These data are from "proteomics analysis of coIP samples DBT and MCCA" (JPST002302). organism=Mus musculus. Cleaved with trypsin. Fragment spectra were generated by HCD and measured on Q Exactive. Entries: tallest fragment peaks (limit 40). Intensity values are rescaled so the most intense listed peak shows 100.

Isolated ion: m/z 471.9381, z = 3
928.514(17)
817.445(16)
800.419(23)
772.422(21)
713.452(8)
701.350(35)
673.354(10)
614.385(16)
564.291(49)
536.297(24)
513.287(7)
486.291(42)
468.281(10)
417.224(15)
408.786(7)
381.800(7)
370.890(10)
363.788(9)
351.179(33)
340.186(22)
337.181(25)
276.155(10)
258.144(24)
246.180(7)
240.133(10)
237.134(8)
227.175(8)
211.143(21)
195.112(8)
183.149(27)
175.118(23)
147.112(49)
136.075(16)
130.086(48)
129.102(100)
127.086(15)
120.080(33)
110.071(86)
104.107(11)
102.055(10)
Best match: RPYFHVKPLEK [99%]
Molecular formula: C68H104N18O15
Calculated mass: 1412.7929 Da
Share of listed intensity explained: 83%
Bond coverage: 8 of 10
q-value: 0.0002
Protein match: Pre-mRNA-processing factor 39 (Prpf39, Q8K2Z2)
Location: 337-347
Organism: Mus musculus
Order taken from the database: R1-Y3
Fragment annotation: 102.055 immonium E, 110.071 immonium H, 120.080 immonium F, 129.102 y1-18, 130.086 y1-17, 136.075 immonium Y, 147.112 y1, 183.149 internal PL-28, 211.143 internal PL, 237.134 b2-17, 258.144 y2-18, 276.155 y2, 340.186 internal PLE, 351.179 b5(2+), 417.224 b3, 468.281 y4-18, 486.291 y4, 513.287 b8(2+), 536.297 a4, 564.291 b4, 614.385 y5, 673.354 a5, 701.350 b5, 713.452 y6, 772.422 a6, 800.419 b6, 928.514 b7